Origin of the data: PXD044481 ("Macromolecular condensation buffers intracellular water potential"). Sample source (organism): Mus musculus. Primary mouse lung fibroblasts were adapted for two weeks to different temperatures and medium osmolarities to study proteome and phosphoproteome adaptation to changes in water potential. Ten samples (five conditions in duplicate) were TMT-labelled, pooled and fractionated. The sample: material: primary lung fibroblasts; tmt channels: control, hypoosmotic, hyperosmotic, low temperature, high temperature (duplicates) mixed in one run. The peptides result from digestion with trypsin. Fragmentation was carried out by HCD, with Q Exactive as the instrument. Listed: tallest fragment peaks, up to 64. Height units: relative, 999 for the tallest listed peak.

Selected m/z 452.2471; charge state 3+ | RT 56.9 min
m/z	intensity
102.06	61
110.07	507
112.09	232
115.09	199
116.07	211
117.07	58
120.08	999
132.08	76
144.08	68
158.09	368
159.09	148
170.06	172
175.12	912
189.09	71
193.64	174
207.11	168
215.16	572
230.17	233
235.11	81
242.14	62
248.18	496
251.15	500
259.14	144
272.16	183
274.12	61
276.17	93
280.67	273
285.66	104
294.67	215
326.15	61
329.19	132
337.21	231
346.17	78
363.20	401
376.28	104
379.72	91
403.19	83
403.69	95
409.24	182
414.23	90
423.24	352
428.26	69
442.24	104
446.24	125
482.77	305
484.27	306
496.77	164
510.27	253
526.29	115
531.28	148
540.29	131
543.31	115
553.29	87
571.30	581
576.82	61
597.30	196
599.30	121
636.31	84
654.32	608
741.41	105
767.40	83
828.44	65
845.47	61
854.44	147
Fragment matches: 112.09 = immonium R-17, 120.08 = immonium F, 158.09 = y1-17, 175.12 = y1, 189.09 = internal ST, 193.64 = b1^2, 207.11 = internal SF-28, 230.17 = cleaved tag, 235.11 = internal SF, 251.15 = b2^2, 259.14 = y2-17, 276.17 = y2, 285.66 = b3-18^2, 294.67 = b3^2, 346.17 = y3-17, 363.20 = y3, 379.72 = b5^2, 414.23 = b6-18^2, 423.24 = b6^2, 446.24 = p-18^3, 484.27 = b2-17, 496.77 = b7^2, 510.27 = y4, 531.28 = b8-18^2, 540.29 = b8^2, 571.30 = b3-17, 597.30 = y5, 636.31 = y6-18, 654.32 = y6, 741.41 = b5-17, 767.40 = y7, 828.44 = b6-17, 845.47 = b6, 854.44 = y8
Best match: [TMT6plex]-RDSLGSFSTR, 0.99
Modifications: a TMT 6/10/11-plex tag on the N-terminus
Elemental formula: C54[13C]4H96N17[15N]O19
From protein: 182 kDa tankyrase-1-binding protein (Tnks1bp1, P58871)
Precursor neutral mass: 1353.719 Da